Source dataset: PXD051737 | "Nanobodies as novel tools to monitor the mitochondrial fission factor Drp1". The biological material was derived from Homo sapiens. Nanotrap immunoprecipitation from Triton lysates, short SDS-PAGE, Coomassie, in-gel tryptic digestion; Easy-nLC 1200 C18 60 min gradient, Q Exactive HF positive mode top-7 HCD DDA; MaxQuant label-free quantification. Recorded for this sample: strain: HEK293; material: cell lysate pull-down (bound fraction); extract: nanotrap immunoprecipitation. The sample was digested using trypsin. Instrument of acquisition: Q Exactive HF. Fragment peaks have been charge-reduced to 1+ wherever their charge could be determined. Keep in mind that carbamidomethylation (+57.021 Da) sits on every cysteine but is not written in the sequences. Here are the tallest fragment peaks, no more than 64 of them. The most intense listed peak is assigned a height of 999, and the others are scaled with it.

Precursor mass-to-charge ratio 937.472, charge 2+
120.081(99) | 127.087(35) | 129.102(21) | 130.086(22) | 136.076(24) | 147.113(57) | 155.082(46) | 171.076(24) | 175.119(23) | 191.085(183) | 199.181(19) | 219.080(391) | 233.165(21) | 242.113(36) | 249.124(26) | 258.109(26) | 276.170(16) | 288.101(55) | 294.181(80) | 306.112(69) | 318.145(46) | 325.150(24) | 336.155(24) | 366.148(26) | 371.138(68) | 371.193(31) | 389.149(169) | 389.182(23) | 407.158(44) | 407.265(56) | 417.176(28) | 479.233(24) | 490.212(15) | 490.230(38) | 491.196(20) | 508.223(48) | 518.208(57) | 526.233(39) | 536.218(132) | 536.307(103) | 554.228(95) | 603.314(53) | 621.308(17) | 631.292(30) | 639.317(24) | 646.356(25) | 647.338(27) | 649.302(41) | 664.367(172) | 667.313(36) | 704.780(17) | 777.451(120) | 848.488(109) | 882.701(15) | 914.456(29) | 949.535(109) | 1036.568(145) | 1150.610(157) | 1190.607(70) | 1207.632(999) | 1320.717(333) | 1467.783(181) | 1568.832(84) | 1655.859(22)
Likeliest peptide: MSSTFIGNSTAIQELFK (moderate, 75%); alternatively M[Oxidation]ASTFIGNSTAIQELFK (very low, 25%)
Marked peaks for the first candidate: 120.081 (immonium F) | 129.102 (y1-18) | 130.086 (y1-17) | 147.113 (y1) | 191.085 (a2) | 219.080 (b2) | 249.124 (internal TF) | 258.109 (internal QE) | 276.170 (y2-18) | 288.101 (b3-18) | 294.181 (y2) | 306.112 (b3) | 318.145 (internal STF-18) | 336.155 (internal STF) | 371.193 (internal IQE) | 389.149 (b4-18) | 407.158 (b4) | 407.265 (y3) | 526.233 (a5) | 536.218 (b5-18) | 536.307 (y4) | 554.228 (b5) | 639.317 (a6) | 646.356 (y5-18) | 647.338 (y5-17) | 649.302 (b6-18) | 664.367 (y5) | 667.313 (b6) | 777.451 (y6) | 848.488 (y7) | 949.535 (y8) | 1036.568 (y9) | 1150.610 (y10) | 1190.607 (y11-17) | 1207.632 (y11) | 1320.717 (y12) | 1467.783 (y13) | 1568.832 (y14) | 1655.859 (y15)